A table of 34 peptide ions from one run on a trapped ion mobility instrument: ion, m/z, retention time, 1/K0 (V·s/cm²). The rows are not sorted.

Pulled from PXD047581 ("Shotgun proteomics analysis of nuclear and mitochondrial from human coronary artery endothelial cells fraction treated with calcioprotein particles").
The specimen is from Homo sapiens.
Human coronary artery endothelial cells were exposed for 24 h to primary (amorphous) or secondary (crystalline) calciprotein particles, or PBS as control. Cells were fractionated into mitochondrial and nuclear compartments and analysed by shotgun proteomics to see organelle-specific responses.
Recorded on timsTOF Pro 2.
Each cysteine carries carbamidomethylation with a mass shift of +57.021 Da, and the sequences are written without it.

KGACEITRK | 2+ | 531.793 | 8.3 min | 0.858
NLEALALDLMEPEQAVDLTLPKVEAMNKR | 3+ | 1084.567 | 51.5 min | 1.174
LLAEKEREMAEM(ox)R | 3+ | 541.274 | 11.3 min | 0.810
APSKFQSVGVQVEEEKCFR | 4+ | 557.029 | 27.3 min | 0.835
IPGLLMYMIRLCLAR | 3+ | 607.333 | 45.0 min | 0.806
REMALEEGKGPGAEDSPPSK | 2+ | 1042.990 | 16.4 min | 1.127
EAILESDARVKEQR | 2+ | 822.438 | 24.3 min | 1.074
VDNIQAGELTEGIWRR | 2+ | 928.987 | 32.9 min | 1.154
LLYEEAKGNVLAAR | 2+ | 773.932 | 22.7 min | 1.047
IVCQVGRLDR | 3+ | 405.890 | 11.7 min | 0.733
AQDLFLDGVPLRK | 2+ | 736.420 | 32.5 min | 1.022
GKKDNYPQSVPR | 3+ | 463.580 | 7.7 min | 0.788
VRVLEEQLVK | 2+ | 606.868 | 18.7 min | 0.930
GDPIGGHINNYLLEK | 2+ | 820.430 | 27.9 min | 1.042
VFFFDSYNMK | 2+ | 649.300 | 40.8 min | 0.961
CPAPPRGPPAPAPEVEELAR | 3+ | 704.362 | 26.5 min | 0.939
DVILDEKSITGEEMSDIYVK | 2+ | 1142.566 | 40.1 min | 1.261
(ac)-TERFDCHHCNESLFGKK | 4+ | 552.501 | 14.9 min | 0.808
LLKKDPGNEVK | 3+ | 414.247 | 7.4 min | 0.754
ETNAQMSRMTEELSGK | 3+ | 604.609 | 31.0 min | 0.799
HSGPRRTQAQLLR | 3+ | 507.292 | 7.9 min | 0.817
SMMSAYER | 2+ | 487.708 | 12.8 min | 0.818
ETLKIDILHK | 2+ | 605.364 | 21.9 min | 0.922
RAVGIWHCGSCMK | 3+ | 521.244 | 11.6 min | 0.821
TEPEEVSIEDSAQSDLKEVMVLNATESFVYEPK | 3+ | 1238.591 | 50.1 min | 1.185
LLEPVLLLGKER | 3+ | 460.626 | 38.2 min | 0.811
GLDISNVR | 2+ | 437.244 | 17.4 min | 0.796
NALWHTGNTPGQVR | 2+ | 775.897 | 15.5 min | 1.006
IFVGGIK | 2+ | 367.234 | 21.1 min | 0.714
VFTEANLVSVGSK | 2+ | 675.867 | 28.1 min | 0.950
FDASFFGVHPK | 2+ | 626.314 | 30.4 min | 0.947
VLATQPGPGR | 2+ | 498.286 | 9.6 min | 0.820
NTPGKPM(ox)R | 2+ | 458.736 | 13.0 min | 0.805
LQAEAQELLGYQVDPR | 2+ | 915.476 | 35.2 min | 1.128